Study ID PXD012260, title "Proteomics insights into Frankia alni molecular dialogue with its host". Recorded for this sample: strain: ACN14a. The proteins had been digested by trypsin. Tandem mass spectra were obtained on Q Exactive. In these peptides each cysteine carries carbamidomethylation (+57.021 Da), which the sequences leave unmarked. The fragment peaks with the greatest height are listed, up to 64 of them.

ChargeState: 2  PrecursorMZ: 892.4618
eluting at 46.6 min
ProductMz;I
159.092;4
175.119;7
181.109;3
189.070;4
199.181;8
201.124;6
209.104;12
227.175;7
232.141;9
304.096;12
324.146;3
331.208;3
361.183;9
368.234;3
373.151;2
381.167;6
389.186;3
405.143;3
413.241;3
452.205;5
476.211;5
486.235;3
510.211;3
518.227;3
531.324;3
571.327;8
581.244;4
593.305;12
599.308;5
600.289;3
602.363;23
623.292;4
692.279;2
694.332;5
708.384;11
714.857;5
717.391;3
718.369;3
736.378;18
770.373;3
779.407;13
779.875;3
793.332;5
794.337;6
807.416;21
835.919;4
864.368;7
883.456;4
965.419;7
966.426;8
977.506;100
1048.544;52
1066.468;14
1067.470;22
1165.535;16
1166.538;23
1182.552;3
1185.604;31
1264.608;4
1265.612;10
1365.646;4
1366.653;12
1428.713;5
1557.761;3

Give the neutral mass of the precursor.
(m/z − 1.00728) × 2 = 1782.909 Da.

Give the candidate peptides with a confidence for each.
ILEGWHAPYDATVVGR - 0.99

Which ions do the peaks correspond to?
159.092 Imm-W; 175.119 y1; 181.109 internal HA-CO; 199.181 a2; 201.124 internal TV; 209.104 internal HA; 227.175 b2; 232.141 y2; 324.146 internal WH; 331.208 y3; 373.151 internal EGW; 381.167 internal GWH; 413.241 b4; 452.205 internal GWHA; 486.235 internal LEGW; 510.211 internal EGWH; 531.324 y5; 593.305 y11²⁺; 602.363 y6; 708.384 a6; 714.857 y13²⁺; 717.391 y7; 718.369 b6-H2O; 736.378 b6; 770.373 y14-H2O²⁺; 807.416 b7; 835.919 y15²⁺; 883.456 precursor-H2O²⁺; 977.506 y9; 1048.544 y10; 1182.552 b10; 1185.604 y11; 1428.713 y13; 1557.761 y14
Apparently also in the isolation window: GMDITVVTTATTDDEGR, 2+, precursor 891.41. Ions: 189.070 b2; 304.096 b3; 361.183 y3; 476.211 y4; 518.227 b5; 793.332 y7; 864.368 y8; 965.419 y9; 1066.468 y10; 1165.535 y11; 1264.608 y12; 1365.646 y13